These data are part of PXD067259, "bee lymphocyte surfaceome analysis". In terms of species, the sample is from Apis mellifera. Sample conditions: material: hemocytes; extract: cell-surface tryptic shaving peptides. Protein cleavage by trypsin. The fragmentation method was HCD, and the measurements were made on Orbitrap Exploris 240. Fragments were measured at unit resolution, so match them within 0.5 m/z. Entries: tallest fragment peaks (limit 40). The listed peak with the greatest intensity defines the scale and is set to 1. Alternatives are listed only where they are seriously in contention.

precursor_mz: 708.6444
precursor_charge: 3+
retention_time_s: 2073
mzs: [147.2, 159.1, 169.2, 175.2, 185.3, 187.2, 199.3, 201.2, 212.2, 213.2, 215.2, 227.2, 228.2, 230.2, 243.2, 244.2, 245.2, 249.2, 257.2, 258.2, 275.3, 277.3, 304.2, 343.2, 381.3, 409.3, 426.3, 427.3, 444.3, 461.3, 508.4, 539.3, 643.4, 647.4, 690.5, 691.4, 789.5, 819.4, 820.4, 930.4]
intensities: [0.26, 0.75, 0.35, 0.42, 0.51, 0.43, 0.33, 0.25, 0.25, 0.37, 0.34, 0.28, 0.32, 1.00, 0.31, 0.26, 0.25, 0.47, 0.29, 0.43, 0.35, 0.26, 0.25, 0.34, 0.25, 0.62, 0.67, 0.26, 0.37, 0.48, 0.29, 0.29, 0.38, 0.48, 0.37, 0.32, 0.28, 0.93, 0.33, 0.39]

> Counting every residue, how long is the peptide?
Peptide length = 19 residues.

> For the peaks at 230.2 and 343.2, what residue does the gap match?
The residue matching the gap of 113.0 is leucine or isoleucine (L/I), residue mass 113.1.

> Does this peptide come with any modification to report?
No modifications to list.

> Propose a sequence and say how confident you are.
DNLTLWTSDMQGDGEGEQK (very high, 99%)

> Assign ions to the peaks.
147.2: y1, 159.1: immonium W, 212.2: b2-H2O, 230.2: b2, 257.2: y2-H2O, 275.3: y2, 343.2: b3, 426.3: b4-H2O, 444.3: b4, 461.3: y4, 539.3: b5-H2O, 647.4: y6, 819.4: y8, 820.4: y8 isotope

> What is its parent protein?
14-3-3 protein epsilon (408951, A0A7M7GMY7), residues 226 to 244.

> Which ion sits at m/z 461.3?
Peak m/z 461.3 -> y4: the last 4 residues (GEQK), charge 1+.

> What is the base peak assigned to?
m/z 230.2 is due to b2, that is, the first 2 residues (DN), charge 1+.

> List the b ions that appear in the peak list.
b2, b3 and b4.